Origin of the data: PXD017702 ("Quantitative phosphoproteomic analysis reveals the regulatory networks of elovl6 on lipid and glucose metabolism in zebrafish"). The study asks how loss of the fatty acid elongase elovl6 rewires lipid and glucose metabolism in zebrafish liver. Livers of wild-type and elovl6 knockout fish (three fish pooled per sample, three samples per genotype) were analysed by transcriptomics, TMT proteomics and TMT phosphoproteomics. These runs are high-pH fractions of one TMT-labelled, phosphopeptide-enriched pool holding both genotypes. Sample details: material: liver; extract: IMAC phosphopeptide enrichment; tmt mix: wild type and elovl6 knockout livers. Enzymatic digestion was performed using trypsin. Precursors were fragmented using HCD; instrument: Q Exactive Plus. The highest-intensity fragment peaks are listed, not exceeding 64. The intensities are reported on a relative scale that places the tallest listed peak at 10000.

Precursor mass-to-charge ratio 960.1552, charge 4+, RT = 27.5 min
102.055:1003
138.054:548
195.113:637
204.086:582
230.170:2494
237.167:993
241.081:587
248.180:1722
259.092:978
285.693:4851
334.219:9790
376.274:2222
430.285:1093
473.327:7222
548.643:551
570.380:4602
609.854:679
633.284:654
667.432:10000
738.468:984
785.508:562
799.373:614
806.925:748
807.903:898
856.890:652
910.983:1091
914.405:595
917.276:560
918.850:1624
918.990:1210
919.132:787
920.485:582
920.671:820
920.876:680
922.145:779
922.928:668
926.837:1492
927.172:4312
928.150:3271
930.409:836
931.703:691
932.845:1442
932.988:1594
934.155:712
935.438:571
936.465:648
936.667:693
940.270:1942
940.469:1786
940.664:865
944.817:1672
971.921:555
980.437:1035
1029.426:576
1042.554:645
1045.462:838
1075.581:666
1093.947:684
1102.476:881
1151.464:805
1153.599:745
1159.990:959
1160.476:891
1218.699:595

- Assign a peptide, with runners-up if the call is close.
    [+229.1629]-AAAK[+229.1629]QES[+79.9663]EDEDDDDEDDES[+79.9663]EEEAPPPK[+229.1629] (0.99)

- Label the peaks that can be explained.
  667.432 (y4), 334.219 (y4++), 473.327 (y2), 285.693 (y3++), 570.380 (y3), 230.170 (tag ion), 376.274 (y1), 980.437 (b14-H3PO4++), 102.055 (imm E), 237.167 (y2++), 738.468 (y5), 259.092 (int EE), 1159.990 (b17-H3PO4++), 807.903 (b11-H3PO4++), 1102.476 (b16-H3PO4++), 1151.464 (b16++), 1093.947 (b15++), 922.928 (b13-H3PO4++), 856.890 (b11++), 195.113 (int PP), 799.373 (b10++), 914.405 (b12++), 241.081 (int EE-H2O), 1029.426 (b14++), 971.921 (b13++)

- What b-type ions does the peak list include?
  b10, b11, b12, b13, b14, b15 and b16.

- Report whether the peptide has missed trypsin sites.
  Uncut after K4; total 1.